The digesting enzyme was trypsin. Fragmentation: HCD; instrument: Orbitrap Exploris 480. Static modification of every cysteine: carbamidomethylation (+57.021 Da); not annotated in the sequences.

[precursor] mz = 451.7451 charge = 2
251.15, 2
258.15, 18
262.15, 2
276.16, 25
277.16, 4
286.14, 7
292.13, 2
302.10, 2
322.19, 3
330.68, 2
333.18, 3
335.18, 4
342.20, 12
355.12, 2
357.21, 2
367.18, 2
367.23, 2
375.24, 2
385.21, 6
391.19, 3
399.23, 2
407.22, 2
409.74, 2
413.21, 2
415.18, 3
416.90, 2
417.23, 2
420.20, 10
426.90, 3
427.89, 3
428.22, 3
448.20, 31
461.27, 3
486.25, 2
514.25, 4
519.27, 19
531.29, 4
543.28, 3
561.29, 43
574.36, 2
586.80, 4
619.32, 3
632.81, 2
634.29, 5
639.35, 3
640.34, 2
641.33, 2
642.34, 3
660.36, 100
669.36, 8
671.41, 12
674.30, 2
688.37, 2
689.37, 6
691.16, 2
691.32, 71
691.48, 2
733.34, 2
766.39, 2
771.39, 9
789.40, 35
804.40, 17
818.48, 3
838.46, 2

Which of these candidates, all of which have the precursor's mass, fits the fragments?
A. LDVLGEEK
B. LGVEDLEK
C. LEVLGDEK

C: LEVLGDEK. How many b and y ions match? 2 for A, 3 for B and 8 for C.

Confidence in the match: 99%
Identified fragments: 258.15 -> y2-H2O; 276.16 -> y2; 286.14 -> internal-LGD; 302.10 -> internal-GDE; 330.68 -> y6²⁺; 342.20 -> b3; 385.21 -> internal-VLGD; 391.19 -> y3; 415.18 -> internal-LGDE; 448.20 -> y4; 543.28 -> y5-H2O; 561.29 -> y5; 642.34 -> y6-H2O; 660.36 -> y6; 771.39 -> y7-H2O; 789.40 -> y7